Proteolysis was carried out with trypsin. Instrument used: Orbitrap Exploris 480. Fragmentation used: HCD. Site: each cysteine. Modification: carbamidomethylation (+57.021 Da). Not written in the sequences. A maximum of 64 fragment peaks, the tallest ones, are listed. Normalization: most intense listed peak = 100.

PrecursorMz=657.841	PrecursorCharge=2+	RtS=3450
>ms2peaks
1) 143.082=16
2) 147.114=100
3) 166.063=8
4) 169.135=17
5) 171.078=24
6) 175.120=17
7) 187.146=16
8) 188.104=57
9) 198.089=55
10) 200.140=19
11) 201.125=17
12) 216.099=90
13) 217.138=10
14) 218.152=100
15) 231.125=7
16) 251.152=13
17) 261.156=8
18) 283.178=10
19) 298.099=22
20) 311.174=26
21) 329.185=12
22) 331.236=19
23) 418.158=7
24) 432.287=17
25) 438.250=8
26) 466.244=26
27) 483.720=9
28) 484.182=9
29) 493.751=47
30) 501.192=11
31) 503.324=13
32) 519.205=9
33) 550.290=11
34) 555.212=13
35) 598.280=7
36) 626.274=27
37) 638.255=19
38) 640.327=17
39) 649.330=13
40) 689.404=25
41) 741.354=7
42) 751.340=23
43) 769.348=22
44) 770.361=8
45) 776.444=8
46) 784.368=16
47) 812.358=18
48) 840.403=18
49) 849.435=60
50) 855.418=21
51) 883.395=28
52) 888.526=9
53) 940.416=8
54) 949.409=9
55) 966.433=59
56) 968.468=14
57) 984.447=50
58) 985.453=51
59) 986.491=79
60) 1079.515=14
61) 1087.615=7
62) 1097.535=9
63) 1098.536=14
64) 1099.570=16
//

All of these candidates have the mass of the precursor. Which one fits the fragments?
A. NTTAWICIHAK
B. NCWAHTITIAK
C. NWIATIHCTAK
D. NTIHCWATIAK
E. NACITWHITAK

The answer is D.

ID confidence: confident
Matched peaks: y1 147.11, a2 188.10, b2-H2O 198.09, y2-H2O 200.14, y2-NH3 201.13, b2 216.10, y2 218.15, internal-IH 251.15, internal-HC 298.10, b3-H2O 311.17, b3 329.19, y3 331.24, internal-CWA 418.16, y4 432.29, a4 438.25, b4 466.24, b8-H2O^2+ 483.72, internal-HCW 484.18, y8^2+ 493.75, y5 503.32, internal-CWAT 519.21, y9^2+ 550.29, a5 598.28, b5 626.27, precursor-NH3^2+ 649.33, y6 689.40, b6 812.36, y7 849.44, b7 883.40, b8-H2O 966.43, b8 984.45, b8 iso1 985.45, y8 986.49, b9-H2O 1079.52, b9 1097.54, y9 1099.57